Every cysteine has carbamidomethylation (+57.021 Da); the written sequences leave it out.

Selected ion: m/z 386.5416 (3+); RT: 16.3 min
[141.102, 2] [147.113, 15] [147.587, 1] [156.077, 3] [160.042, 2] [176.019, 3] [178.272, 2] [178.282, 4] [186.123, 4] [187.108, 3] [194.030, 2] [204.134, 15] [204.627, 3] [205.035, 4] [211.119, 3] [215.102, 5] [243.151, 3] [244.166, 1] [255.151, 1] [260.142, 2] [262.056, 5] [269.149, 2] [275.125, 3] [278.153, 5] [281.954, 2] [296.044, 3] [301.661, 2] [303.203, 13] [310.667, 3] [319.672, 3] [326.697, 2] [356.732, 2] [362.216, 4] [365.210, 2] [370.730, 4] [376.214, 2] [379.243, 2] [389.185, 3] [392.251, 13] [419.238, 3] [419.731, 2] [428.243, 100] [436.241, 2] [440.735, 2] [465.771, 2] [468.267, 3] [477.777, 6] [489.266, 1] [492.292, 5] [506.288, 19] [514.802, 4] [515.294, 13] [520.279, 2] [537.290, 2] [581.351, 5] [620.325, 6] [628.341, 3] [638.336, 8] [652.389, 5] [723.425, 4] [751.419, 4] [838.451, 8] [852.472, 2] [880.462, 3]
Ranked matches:
1) HRAATTIEMK (confidence 99%)
Mods: none | Formula: C48H84N16O15S | Calculated monoisotopic mass: 1156.6023 Da | Precursor error: +0.6 ppm | Bond coverage: 7 of 9 | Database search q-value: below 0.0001 | Taxon: Homo sapiens | Neutral mass: 1156.603 Da
Fragment matches: 147.11 = y_1, 147.59 = b_2²⁺, 260.14 = b_5-H2O²⁺, 269.15 = b_5²⁺, 278.15 = y_2, 310.67 = b_6-H2O²⁺, 319.67 = b_6²⁺, 376.21 = b_7²⁺, 389.19 = y_3-H2O, 436.24 = b_4, 440.74 = b_8²⁺, 520.28 = y_4, 537.29 = b_5, 620.33 = b_6-H2O, 638.34 = b_6, 723.43 = a_7, 751.42 = b_7, 852.47 = a_8, 880.46 = b_8

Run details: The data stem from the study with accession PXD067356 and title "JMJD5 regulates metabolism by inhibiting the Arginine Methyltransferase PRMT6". Species in the dataset: Homo sapiens and Mus musculus. Experimental condition: genotype: JMJD5 catalytically dead mutant. Peptides were produced with trypsin as the protease. The mass spectrometer used was Orbitrap Fusion Lumos, with HCD as the fragmentation method.